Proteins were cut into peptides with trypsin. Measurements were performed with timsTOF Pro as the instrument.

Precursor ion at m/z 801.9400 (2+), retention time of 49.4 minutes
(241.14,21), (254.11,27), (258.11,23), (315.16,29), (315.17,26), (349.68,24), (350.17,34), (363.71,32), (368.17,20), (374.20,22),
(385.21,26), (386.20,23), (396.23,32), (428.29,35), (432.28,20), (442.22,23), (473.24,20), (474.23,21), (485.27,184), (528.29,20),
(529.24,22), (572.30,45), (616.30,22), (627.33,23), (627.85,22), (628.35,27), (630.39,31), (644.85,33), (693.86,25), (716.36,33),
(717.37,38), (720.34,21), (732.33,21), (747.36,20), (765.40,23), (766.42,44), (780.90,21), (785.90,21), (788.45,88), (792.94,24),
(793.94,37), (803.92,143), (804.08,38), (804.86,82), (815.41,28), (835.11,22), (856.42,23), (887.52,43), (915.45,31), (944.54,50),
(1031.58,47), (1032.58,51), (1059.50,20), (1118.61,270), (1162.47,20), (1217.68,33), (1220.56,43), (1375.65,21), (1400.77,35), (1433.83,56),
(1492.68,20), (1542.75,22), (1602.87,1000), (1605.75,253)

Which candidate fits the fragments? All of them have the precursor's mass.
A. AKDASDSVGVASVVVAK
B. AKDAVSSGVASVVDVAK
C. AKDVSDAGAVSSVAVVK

Pick B, AKDAVSSGVASVVDVAK. Matching b and y ions: 6 for A, 15 for B and 4 for C.

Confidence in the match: confident
Peak annotations: 315.16: b3, 349.68: b8-H2O++, 350.17: b8-NH3++, 385.21: int. VDVA, 386.20: b4, 485.27: b5, 572.30: b6, 630.39: y6, 644.85: y14++, 693.86: y15-NH3++, 716.36: b8, 766.42: y16++, 788.45: y8, 792.94: prec-H2O++, 815.41: b9, 887.52: y9, 944.54: y10, 1031.58: y11, 1032.58: y11 M+1, 1118.61: y12, 1217.68: y13, 1602.87: prec